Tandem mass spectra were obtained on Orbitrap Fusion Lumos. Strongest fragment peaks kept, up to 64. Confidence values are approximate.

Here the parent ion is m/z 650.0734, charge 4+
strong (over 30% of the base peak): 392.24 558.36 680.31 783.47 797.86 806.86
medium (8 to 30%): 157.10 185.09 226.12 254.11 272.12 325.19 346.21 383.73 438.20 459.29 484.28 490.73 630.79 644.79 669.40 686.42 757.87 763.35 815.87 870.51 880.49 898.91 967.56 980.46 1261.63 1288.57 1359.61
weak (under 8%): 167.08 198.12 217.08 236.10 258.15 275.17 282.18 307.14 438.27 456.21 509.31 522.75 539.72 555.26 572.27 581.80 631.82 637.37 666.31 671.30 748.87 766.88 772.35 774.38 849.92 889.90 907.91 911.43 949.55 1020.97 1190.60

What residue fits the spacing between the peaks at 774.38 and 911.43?
Delta = 137.05; match: histidine (H) (residue mass 137.06).

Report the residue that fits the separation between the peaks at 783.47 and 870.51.
The two peaks differ by 87.04; this matches serine (S), residue mass 87.03.

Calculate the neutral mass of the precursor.
2596.264 Da, calculated as (m/z − 1.00728) × 4.

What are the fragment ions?
275.17 [y_2 +QK], 346.21 [y_3 +A], 459.29 [y_4 +L], 558.36 [y_5 +V], 686.42 [y_6 +Q], 783.47 [y_7 +P], 392.24 [y_7^2+], 870.51 [y_8 +S], 967.56 [y_9 +P], 484.28 [y_9^2+], 217.08 [b_2 +TD], 774.38 [b_7], 911.43 [b_8 +H], 539.72 [b_9^2+ +S[+79.9663]], 1288.57 [b_11 +PI], 644.79 [b_11^2+], 1359.61 [b_12 +A], 680.31 [b_12^2+], 772.35 [b_14^2+ +PS], 815.87 [b_15^2+ +S], 907.91 [b_17^2+ +PS], 258.15 [y_2-17], 669.40 [y_6-17], 383.73 [y_7-17^2+], 949.55 [y_9-18], 980.46 [b_9-98], 490.73 [b_9-98^2+], 1190.60 [b_11-98], 1261.63 [b_12-98], 671.30 [b_12-18^2+], 763.35 [b_14-18^2+], 766.88 [b_15-98^2+], 806.86 [b_15-18^2+], 898.91 [b_17-18^2+], 157.10 [internal-PS-28], 167.08 [internal-PS-18], 185.09 [internal-PS], 198.12 [internal-PQ-28], 226.12 [internal-PQ], 254.11 [internal-PSS-18], 272.12 [internal-PSS], 282.18 [internal-PIA], 325.19 [internal-PQV], 438.27 [internal-PQVL], 456.21 [internal-PSSPS], 509.31 [internal-PQVLA], 637.37 [internal-PQVLAQ]

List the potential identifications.
TDSQSVRHS[+79.9663]PIAPSSPSPQVLAQK, probability 90%

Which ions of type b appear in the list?
b2, b7, b8, b9, b11, b12, b14, b15 and b17.